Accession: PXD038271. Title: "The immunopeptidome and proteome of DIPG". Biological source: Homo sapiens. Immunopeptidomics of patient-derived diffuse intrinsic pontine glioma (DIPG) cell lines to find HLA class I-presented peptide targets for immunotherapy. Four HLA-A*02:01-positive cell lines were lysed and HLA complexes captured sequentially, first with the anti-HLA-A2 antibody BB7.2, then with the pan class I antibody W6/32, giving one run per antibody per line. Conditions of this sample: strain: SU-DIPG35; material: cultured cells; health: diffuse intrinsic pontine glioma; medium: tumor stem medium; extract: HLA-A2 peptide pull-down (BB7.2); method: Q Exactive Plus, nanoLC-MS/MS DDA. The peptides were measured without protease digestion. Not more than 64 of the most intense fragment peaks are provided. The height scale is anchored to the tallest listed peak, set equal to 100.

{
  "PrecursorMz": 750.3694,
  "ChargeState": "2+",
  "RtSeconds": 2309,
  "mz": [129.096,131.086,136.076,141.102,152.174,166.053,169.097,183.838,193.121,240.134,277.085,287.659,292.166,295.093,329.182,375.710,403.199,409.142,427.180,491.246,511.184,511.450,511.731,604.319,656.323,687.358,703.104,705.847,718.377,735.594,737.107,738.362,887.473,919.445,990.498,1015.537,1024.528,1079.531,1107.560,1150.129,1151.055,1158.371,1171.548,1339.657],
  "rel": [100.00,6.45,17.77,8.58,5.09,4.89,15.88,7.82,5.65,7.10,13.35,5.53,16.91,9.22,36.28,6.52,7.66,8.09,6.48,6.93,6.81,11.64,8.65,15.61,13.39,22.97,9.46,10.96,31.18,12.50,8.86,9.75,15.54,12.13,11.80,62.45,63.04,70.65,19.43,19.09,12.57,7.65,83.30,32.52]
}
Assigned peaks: 136.076 Imm-Y; 141.102 int(PA-CO); 169.097 int(PA); 240.134 int(PAA); 292.166 int(YK); 329.182 y4; 403.199 b3-H2O; 427.180 int(AAHM(ox)); 604.319 y12++; 705.847 b13++; 718.377 parent-CH4SO++; 887.473 b8; 1015.537 y11-CH4SO; 1024.528 b9; 1079.531 y11; 1107.560 b10-CH4SO; 1171.548 b10; 1339.657 b12
Match: (ac)-SYKPNLAAHM(ox)PAAA, probability 99%
Modified residues: acetylation on the N-terminus and oxidation on M10
Formula: C66H102N18O20S
Monoisotopic mass: 1498.7238 Da
Error: +0.3 ppm
Bonds covered: 7 of 13
Organism: Homo sapiens
Neutral mass: 1498.724 Da
Residues the ladder does not order: S1-Y2, P4-A8, P11-A12